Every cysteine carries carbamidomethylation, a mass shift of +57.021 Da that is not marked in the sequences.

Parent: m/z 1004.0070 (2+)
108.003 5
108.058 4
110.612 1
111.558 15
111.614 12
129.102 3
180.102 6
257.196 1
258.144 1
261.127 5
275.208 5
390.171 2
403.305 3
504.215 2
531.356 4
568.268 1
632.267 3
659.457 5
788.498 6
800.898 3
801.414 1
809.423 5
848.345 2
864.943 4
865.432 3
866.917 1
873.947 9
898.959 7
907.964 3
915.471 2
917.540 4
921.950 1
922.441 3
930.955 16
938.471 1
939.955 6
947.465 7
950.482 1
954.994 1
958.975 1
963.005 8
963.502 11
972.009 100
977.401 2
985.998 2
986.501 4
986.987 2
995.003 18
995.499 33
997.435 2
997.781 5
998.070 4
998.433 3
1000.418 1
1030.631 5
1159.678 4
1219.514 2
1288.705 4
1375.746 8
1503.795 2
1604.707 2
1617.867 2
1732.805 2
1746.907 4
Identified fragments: 275.208 = y2, 403.305 = y3, 531.356 = y4, 659.457 = y5, 788.498 = y6, 917.540 = y7, 1030.631 = y8, 1159.678 = y9, 1288.705 = y10, 1375.746 = y11, 1503.795 = y12, 1617.867 = y13, 809.423 = y13²⁺, 1746.907 = y14, 873.947 = y14²⁺, 947.465 = y15²⁺, 261.127 = b2, 390.171 = b3, 504.215 = b4, 632.267 = b5, 848.345 = b7, 977.401 = b8, 1219.514 = b10, 1604.707 = b13, 1732.805 = b14, 866.917 = b14²⁺, 930.955 = b15²⁺, 129.102 = y1-H2O, 257.196 = y2-H2O, 800.898 = y13-NH3²⁺, 864.943 = y14-H2O²⁺, 865.432 = y14-NH3²⁺, 915.471 = y15-CH4SO²⁺, 938.471 = y15-H2O²⁺, 921.950 = b15-H2O²⁺, 922.441 = b15-NH3²⁺, 972.009 = precursor-CH4SO²⁺, 995.003 = precursor-H2O²⁺, 995.499 = precursor-NH3²⁺, 258.144 = internal-EK
Likeliest peptide: IM(ox)ENQSEELEEKQKKK
P(correct): 0.99
Competing matches: n/a
Mods: oxidation on M2
Precursor mass error: +0.2 ppm
Intensity explained: 73%
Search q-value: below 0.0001
Measured neutral mass: 2005.999 Da
Residues whose order the peaks leave open: none

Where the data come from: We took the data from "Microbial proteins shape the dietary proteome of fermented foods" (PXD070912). Sample details: material: tempeh; extract: SDS lysate, S-Trap tryptic peptides. The protease here was trypsin. Fragmentation: HCD; instrument: Orbitrap Exploris 480.